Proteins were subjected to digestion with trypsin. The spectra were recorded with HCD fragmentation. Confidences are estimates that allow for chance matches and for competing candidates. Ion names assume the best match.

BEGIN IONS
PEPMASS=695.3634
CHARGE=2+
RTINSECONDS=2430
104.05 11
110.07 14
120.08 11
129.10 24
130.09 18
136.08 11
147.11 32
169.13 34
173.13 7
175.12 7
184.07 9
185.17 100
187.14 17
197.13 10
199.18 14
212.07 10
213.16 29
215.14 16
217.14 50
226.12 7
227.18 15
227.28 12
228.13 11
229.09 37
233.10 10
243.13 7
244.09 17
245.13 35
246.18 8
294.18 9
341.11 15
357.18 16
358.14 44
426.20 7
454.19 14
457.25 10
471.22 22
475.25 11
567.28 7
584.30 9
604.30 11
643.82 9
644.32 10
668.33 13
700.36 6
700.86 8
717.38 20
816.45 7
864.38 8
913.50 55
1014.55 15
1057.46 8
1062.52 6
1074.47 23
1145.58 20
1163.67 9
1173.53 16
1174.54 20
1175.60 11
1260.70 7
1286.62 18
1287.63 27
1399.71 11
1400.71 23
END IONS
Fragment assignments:
- 147.11: y1 +K
- 246.18: y2 +V
- 475.25: y5 +GGD
- 604.30: y6 +E
- 717.38: y7 +I
- 816.45: y8 +V
- 913.50: y9 +P
- 457.25: y9(2+)
- 1014.55: y10 +T
- 1145.58: y11 +M
- 245.13: b2 +IM
- 129.10: y1-H2O
- 130.09: y1-NH3
- 217.14: a2
- 244.09: int EGG
- 357.18: int IEGG
- 104.05: Imm-M
Suggested sequence: IMMTPVIEGGDVK
How sure: 99%
Not ruled out: nothing close
Formula: C60H104N14O19S2; Theoretical neutral mass: 1388.7044 Da; Error: +5.7 ppm; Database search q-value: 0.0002; Observed mass: 1388.712 Da; Residues the ladder does not order: I1-M2, G9-D11